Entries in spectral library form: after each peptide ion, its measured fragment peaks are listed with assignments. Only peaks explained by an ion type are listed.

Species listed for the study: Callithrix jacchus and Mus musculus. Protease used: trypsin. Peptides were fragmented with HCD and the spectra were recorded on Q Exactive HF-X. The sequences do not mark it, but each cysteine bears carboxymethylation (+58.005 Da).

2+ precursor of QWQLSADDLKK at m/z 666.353
101.0711	71	a1
129.1022	100	y1-H2O
130.0859	22	y1-NH3
147.1127	40	y1
159.0912	9	Imm-W
272.1620	11	int(LSA)
275.2066	17	y2
287.1502	28	a2
298.1175	23	b2-NH3
315.1425	17	b2
388.2927	16	y3
426.1758	54	b3-NH3
443.1999	10	b3
657.3499	20	precursor-H2O²⁺
657.8414	14	precursor-NH3²⁺
689.3833	16	y6
776.4177	50	y7
811.3794	14	b7-H2O
889.5003	31	y8
926.4067	33	b8-H2O
1000.5319	16	y9-NH3
1017.5526	15	y9
1039.4708	17	b9-H2O
Match probability: 99%

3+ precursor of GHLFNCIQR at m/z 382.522
84.0448	13	Imm-Q-NH3
86.0967	100	Imm-L/I
87.0556	6	Imm-N
101.0710	4	Imm-Q
110.0712	16	Imm-H
112.0870	3	Imm-R-NH3
120.0807	32	Imm-F
158.0921	8	y1-NH3
167.0934	2	a2
175.1186	21	y1
195.0875	10	b2
285.1660	2	y2-H2O
286.1498	8	y2-NH3
303.1768	28	y2
308.1702	9	b3
416.2616	6	y3
455.2401	3	b4
569.2800	3	b5
730.2969	2	b6
Match probability: 99%

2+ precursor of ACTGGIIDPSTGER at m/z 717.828
102.0551	3	Imm-E
158.0911	3	y1-NH3
175.1185	23	y1
198.0865	6	int(TGG-H2O)
205.0638	14	a2
216.0971	14	int(TGG)
228.1338	5	int(GGI)
233.0587	12	b2
329.1821	11	int(TGGI)
377.1125	3	int(CTGG)
430.1353	3	b5-H2O
448.1496	6	b5
533.2404	12	a6
561.2309	4	b6
629.2943	4	y6-NH3
646.3136	100	y6
761.3384	22	y7
874.4249	26	y8
987.4962	5	y9
1101.5516	13	y11
1202.5940	5	y12
Match probability: 99%

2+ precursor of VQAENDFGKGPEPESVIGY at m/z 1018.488
182.0806	23	y1
200.1381	6	a2
211.1071	29	b2-NH3
228.1339	100	b2
239.1019	18	y2
284.1240	15	int(GPE)
296.1223	32	int(PES-H2O)
299.1706	37	b3
314.1336	31	int(PES)
315.1298	7	int(AEN)
329.1440	6	int(QAE)
352.1860	26	y3
412.2155	7	int(KGPE)
413.2032	21	int(PESV)
428.2133	16	b4
430.1547	15	int(AEND)
526.2859	17	int(PESVI)
640.2499	11	b6-NH3
657.2776	11	b6
764.3788	25	y7
784.3414	12	b15-H2O²⁺
787.3106	9	b7-NH3
804.3416	13	b7
989.4603	7	b9
1028.4882	10	b10-H2O
1046.4862	15	b10
1232.6073	15	y12
1255.5464	9	b12-NH3
1272.5792	42	b12
1494.7007	6	y14
1498.6637	7	b14
1684.7515	12	b16
Match probability: 99%